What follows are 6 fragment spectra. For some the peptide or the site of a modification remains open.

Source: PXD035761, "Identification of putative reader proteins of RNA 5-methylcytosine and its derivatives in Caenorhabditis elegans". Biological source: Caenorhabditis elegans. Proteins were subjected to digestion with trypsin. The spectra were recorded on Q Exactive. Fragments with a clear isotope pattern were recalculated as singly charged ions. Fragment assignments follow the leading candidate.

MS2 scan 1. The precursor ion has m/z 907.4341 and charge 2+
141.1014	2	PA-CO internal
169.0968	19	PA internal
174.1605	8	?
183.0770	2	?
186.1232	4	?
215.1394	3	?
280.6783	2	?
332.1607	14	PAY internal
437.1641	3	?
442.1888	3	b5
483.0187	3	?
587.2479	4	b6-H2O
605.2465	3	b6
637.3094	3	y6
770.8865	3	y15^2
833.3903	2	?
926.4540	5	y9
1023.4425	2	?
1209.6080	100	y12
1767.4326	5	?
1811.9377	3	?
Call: GSEPAYPSVFAATSSTNK
Confidence: strong
Other candidates: none
Formula: C79H120N20O29
Intensity explained: 81%
Backbone bonds with an ion: 5 of 17
Species: Caenorhabditis elegans

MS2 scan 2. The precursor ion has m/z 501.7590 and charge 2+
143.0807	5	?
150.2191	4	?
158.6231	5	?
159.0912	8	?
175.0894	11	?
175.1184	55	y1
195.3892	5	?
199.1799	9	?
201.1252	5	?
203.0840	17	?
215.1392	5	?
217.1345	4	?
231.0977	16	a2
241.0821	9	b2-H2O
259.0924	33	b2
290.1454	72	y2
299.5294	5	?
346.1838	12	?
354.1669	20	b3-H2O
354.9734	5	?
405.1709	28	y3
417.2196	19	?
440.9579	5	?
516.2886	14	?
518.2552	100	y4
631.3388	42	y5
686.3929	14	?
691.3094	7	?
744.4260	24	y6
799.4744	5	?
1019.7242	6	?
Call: EELLLDDR
Confidence: very strong
Other candidates: none
Formula: C42H71N11O17
Intensity explained: 70%
Backbone bonds with an ion: 6 of 7
Species: Caenorhabditis elegans

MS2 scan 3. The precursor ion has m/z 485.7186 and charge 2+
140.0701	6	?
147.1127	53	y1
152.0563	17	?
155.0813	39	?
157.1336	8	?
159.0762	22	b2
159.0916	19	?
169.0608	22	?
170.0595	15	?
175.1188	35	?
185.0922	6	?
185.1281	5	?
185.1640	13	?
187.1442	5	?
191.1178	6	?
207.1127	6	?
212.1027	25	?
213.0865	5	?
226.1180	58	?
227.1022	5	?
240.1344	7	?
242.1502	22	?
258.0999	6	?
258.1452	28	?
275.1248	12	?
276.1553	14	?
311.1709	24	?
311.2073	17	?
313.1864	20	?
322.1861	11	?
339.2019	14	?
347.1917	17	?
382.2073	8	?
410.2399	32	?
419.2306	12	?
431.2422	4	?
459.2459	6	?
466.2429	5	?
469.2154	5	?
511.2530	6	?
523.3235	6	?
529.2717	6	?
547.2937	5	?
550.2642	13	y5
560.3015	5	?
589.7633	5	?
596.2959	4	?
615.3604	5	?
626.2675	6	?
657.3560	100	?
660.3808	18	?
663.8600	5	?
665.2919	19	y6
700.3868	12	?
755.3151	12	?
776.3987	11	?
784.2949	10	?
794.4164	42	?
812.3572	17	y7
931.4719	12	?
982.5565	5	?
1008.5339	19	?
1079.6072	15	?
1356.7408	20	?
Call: SAFDMSANK
Confidence: strong
Other candidates: none
Formula: C40H63N11O15S
Intensity explained: 12%
Backbone bonds with an ion: 4 of 8
Species: Caenorhabditis elegans

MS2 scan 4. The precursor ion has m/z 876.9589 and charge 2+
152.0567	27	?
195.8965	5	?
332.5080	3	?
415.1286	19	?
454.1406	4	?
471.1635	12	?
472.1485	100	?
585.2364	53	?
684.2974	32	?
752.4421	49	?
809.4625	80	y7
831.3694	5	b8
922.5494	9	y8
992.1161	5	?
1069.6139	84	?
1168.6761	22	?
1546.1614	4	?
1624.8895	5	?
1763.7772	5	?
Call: M[+15.9949]SAISSTHLPPIFAHK
Confidence: weak
Other candidates: none

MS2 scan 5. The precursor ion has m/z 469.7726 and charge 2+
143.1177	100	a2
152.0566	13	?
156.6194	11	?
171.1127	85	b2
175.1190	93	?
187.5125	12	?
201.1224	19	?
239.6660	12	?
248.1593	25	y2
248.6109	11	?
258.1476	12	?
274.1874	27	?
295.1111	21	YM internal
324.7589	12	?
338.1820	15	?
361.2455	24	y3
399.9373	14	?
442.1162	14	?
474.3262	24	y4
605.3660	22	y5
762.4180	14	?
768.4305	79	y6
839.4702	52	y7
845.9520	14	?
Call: VAYMLLTK
Confidence: very strong
Other candidates: none
Formula: C44H75N9O11S
Intensity explained: 60%
Backbone bonds with an ion: 6 of 7
Species: Caenorhabditis elegans

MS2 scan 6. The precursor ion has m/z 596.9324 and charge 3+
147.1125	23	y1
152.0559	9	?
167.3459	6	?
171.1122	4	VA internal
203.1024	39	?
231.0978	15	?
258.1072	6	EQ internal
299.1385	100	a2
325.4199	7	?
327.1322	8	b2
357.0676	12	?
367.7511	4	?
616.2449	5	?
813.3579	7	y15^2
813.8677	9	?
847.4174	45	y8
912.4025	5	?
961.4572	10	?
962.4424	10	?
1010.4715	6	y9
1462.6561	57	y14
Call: YYGSGNHYGVASEQEK
Confidence: strong
Other candidates: none
Formula: C78H109N21O28
Intensity explained: 66%
Backbone bonds with an ion: 5 of 15